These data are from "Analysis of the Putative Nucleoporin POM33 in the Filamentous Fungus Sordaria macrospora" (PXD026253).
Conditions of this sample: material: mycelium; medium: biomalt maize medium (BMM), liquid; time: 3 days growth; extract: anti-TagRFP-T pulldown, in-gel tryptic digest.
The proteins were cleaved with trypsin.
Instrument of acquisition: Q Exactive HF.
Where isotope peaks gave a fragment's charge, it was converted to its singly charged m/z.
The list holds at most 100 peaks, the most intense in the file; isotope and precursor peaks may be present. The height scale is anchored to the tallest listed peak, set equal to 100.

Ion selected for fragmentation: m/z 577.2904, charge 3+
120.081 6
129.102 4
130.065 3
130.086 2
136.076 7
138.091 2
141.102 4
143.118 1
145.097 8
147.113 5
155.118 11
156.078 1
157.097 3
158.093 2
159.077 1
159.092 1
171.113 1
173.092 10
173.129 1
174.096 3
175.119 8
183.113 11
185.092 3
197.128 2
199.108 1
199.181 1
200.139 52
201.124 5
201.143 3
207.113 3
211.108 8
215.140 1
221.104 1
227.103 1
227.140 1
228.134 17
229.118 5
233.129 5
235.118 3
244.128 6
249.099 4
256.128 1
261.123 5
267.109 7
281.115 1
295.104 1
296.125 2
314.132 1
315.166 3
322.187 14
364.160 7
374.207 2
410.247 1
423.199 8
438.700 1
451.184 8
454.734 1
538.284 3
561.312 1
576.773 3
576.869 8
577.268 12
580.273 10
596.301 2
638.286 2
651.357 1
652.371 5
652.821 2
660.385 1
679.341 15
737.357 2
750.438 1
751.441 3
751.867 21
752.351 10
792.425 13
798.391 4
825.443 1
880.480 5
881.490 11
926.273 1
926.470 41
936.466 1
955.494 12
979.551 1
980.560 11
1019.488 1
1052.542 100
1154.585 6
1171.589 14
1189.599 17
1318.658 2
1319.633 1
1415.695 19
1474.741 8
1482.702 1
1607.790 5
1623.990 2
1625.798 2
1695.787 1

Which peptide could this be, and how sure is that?
1) NLSPEHPYIVEEFR [confident, 99%]

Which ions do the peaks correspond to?
| m/z | ion |
|---|---|
| 1052.542 | y8 |
| 200.139 | a2 |
| 751.867 | y12^2+ |
| 1415.695 | y11 |
| 1189.599 | y9 |
| 228.134 | b2 |
| 679.341 | y5 |
| 1171.589 | y9-18 |
| 322.187 | y2 |
| 792.425 | y6 |
| 955.494 | y7 |
| 183.113 | int(LS-18) |
| 580.273 | y4 |
| 211.108 | b2-17 |
| 175.119 | y1 |
| 136.076 | Imm-Y |
| 364.160 | int(PEH) |
| 267.109 | int(EH) |
| 120.081 | Imm-F |
| 201.124 | int(LS) |
| 229.118 | int(VE) |
| 233.129 | int(PY-28) |
| 261.123 | int(PY) |
| 249.099 | int(EH-18) |
| 201.143 | a2 iso1 |
| 235.118 | int(HP) |
| 157.097 | int(SP-28) |
| 315.166 | b3 |
| 185.092 | int(SP) |
| 737.357 | int(PEHPYI) |
| 296.125 | int(SPE-18) |
| 158.093 | y1-17 |
| 374.207 | int(PYI) |
| 173.129 | int(LS-28) |
| 227.103 | int(PE) |
| 199.108 | int(PE-28) |
| 314.132 | int(SPE) |